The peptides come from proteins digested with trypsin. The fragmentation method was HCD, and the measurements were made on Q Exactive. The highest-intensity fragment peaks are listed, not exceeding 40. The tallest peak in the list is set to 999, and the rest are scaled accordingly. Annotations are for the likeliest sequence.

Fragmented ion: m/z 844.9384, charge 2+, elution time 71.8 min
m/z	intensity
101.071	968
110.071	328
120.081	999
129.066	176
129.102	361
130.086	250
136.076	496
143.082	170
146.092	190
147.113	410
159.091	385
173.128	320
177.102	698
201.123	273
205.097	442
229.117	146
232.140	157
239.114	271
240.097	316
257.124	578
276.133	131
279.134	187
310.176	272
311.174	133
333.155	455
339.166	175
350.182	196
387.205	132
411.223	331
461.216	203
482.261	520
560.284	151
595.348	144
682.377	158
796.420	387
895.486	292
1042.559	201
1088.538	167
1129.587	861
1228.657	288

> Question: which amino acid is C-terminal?
K = lysine.

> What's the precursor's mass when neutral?
It comes to 1687.862 Da, via (m/z − 1.00728) × 2.

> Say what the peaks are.
101.071 = Q immonium; 120.081 = F immonium; 129.102 = y1-H2O; 130.086 = y1-NH3; 136.076 = Y immonium; 147.113 = y1; 173.128 = internal-SI-CO; 177.102 = a2; 201.123 = internal-SI; 205.097 = b2; 257.124 = internal-QQ; 276.133 = internal-FQ; 310.176 = y2; 333.155 = b3; 411.223 = y3; 461.216 = b4; 482.261 = y4; 560.284 = b5; 595.348 = y5; 682.377 = y6; 796.420 = y7; 895.486 = y8; 1042.559 = y9; 1129.587 = y10; 1228.657 = y11

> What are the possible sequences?
GFQQVSFVNSIATYK
Confidence: firm

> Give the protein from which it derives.
DNA topoisomerase 2 (Top2, P15348), residues 288 to 302.

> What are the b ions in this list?
b2, b3, b4 and b5.